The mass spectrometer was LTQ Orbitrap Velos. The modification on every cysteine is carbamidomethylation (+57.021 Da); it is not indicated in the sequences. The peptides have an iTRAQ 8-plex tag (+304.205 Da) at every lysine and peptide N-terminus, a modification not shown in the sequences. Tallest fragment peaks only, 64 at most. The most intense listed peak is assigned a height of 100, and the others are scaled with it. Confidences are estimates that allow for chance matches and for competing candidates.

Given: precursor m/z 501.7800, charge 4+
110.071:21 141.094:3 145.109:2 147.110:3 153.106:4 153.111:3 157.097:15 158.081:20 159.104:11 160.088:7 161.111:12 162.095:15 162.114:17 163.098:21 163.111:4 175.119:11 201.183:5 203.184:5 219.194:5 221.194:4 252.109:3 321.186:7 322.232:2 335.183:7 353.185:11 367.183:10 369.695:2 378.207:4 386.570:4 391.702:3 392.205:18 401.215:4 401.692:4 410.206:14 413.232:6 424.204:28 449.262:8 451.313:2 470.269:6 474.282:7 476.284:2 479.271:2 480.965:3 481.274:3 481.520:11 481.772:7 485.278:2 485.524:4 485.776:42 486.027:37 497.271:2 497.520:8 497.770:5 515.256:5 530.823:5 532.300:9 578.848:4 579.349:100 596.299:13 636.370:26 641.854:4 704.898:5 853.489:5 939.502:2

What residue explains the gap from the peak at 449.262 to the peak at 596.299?
The peaks are 147.037 apart, matching methionine (M) with oxidation with residue mass 147.035.

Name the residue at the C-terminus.
Arginine, written R.

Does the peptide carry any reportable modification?
Yes, the following: oxidation on M3.

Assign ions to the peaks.
y1 +R at 175.119 | y3 +PE at 401.215 | y4 +N at 515.256 | y5^2+ +K at 474.282 | y6^2+ +L at 530.823 | y7^2+ +P at 579.349 | y7^3+ at 386.570 | y8^2+ +N at 636.370 | y9^2+ +H at 704.898 | y9^3+ at 470.269 | b2 +SG at 449.262 | b3 +M[Oxidation] at 596.299 | b4^2+ +H at 367.183 | b5^2+ +N at 424.204 | b3-CH4SO at 532.300 | p-CH4SO^4+ at 485.776 | p-NH3^4+ at 497.520 | int HN at 252.109 | immonium H at 110.071 | p-CH4SO^4+ isotope at 486.027 | p-NH3^4+ isotope at 497.770

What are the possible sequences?
SGM[Oxidation]HNPLKNPER
Estimated probability: 99%
Competing matches: none found

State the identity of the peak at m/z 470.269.
The ion y9^3+ gives the peak at m/z 470.269; it corresponds to the last 9 residues (HNPLKNPER), charge 3+.

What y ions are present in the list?
y1, y3, y4, y5, y6, y7, y8 and y9.